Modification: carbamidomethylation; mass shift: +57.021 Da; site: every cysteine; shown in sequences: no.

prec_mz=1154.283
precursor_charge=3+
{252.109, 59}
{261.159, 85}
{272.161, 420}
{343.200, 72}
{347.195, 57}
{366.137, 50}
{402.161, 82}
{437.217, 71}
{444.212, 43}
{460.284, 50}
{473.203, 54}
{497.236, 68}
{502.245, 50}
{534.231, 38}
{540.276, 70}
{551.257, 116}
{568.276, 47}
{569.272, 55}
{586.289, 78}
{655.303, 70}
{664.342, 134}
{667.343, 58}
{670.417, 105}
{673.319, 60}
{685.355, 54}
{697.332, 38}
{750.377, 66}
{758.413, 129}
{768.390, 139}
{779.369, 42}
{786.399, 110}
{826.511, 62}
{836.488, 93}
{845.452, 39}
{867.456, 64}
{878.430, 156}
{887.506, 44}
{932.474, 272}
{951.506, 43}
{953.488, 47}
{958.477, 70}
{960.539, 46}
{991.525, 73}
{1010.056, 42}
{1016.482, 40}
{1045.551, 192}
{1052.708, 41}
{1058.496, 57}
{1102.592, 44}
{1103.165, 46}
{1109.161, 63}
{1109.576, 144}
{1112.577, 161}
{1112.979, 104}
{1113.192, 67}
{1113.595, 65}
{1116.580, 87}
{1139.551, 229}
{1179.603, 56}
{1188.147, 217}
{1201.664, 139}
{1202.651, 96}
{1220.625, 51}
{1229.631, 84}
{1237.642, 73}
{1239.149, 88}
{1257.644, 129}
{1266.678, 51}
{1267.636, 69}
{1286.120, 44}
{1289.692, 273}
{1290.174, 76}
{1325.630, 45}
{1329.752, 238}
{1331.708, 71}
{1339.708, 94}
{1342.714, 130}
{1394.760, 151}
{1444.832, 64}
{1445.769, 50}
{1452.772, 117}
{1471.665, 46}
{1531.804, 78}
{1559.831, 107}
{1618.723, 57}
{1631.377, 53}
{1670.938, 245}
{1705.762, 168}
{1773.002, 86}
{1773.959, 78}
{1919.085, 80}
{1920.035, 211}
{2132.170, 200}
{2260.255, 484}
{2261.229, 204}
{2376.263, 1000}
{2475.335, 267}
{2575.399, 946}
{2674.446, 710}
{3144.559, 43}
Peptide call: SIAAGGTDIVTVDGANVFTGGLNN[Deamidated]YLLRPIIAEK (tentative, 50%) or SIAAGGTDIVTVDGANVFTGGLN[Deamidated]NYLLRPIIAEK (tentative, 45%)
Measured neutral mass: 3459.827 Da
Fragment assignments, assuming the first:
  347.20 y3+ +AEK
  460.28 y4+ +I
  670.42 y6+ +PI
  826.51 y7+ +R
  1444.83 y12+
  836.49 y15++ +GGL
  1773.00 y16+ +T
  1920.04 y17+ +F
  960.54 y17++
  1010.06 y18++ +V
  1102.59 y20++ +AN
  2261.23 y21+ +G
  2376.26 y22+ +D
  2475.34 y23+ +V
  1394.76 y26++ +IVT
  1559.83 y30++
  272.16 b3+ +SIA
  343.20 b4+ +A
  673.32 b8+
  786.40 b9+ +I
  1257.64 b14+
  1179.60 y22-H2O++
  1229.63 y23-NH3++
  540.28 b7-H2O+
  655.30 b8-H2O+
  768.39 b9-H2O+
  867.46 b10-H2O+

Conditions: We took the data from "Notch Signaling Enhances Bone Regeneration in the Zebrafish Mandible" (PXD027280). Source species: Danio rerio. Sample details: material: regenerating mandible tissue. Digestion: trypsin. Tandem mass spectra were obtained on Q Exactive HF. Processing: isotope clusters collapsed and converted to charge 1; other peaks left as measured.